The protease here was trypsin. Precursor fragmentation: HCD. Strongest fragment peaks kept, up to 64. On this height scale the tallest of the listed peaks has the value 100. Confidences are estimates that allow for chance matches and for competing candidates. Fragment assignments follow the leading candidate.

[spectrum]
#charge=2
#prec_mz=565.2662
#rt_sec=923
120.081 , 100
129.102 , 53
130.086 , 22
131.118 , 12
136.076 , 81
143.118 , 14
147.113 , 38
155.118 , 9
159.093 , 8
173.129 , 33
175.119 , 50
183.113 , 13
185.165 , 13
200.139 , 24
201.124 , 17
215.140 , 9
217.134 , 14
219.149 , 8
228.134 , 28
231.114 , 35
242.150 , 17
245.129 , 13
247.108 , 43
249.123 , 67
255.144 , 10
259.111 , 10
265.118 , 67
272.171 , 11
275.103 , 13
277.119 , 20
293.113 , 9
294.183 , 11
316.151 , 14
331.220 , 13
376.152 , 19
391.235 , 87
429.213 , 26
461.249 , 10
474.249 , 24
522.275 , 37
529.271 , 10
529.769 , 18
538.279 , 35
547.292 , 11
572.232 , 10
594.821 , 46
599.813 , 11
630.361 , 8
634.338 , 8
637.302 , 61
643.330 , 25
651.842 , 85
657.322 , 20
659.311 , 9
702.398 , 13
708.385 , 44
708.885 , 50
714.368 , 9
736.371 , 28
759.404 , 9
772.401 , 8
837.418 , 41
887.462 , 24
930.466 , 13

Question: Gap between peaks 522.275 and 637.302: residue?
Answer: Subtraction gives 115.027, which matches the residue mass of aspartate (D) (115.027).

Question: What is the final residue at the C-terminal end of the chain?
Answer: Lysine (K)

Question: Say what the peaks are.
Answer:
immonium F 120.08
y3 391.24
immonium Y 136.08
a2 265.12
y5 637.30
y1-18 129.10
y7 837.42
y1 147.11
y4 522.28
y6 736.37
y1-17 130.09
b3-18 376.15
int. TVD 316.15
b2-18 275.10
y2 294.18
b2 293.11

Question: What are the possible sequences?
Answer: EYTVDMPFK
Probability: 99%

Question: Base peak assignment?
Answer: The peak at m/z 120.081 is the ion immonium F, which here means the immonium ion of phenylalanine.